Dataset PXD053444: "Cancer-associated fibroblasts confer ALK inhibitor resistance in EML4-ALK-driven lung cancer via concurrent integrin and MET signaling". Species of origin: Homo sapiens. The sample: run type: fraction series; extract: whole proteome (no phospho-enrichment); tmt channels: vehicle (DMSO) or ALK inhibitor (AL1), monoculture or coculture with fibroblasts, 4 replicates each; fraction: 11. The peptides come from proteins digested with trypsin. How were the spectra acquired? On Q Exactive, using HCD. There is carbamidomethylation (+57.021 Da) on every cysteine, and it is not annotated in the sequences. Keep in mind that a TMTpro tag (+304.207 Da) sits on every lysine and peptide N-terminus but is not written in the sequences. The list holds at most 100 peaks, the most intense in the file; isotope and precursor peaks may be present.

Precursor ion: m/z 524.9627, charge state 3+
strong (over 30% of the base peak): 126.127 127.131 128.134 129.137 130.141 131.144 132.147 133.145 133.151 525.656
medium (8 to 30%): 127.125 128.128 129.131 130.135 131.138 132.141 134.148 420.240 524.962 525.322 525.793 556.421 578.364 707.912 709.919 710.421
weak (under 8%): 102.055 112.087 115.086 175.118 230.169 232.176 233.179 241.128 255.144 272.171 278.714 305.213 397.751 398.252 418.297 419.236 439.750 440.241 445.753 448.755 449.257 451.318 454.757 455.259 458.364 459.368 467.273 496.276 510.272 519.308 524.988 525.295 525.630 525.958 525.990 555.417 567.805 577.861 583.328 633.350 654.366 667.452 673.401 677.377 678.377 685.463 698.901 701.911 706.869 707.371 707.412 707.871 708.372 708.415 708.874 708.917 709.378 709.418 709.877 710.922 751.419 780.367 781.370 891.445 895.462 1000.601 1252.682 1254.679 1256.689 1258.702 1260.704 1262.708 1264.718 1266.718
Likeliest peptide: LSGDQPAARTPR, probability 0.90
Modified residues: only the fixed ones
Precursor mass error: -2.6 ppm
Bonds covered: 4 of 11
Organism: Homo sapiens
Fragment assignments: {"175.12": "y1", "272.17": "y2", "448.76": "y8++", "418.30": "b1", "677.38": "b4", "255.14": "y2-NH3", "583.33": "y5-NH3", "654.37": "y6-NH3", "751.42": "y7-NH3", "439.75": "y8-H2O++", "440.24": "y8-NH3++", "524.96": "precursor+++", "112.09": "R-NH3 immonium", "305.21": "whole tag", "126.13": "tag reporter", "127.13": "tag reporter", "127.13": "tag reporter", "128.13": "tag reporter", "128.13": "tag reporter", "129.13": "tag reporter", "129.14": "tag reporter", "130.14": "tag reporter", "130.14": "tag reporter", "131.14": "tag reporter", "131.14": "tag reporter", "132.14": "tag reporter", "132.15": "tag reporter", "133.15": "tag reporter", "133.15": "tag reporter", "134.15": "tag reporter", "449.26": "y8++ isotope", "525.30": "precursor+++ isotope", "525.63": "precursor+++ 2nd isotope", "678.38": "b4 isotope"}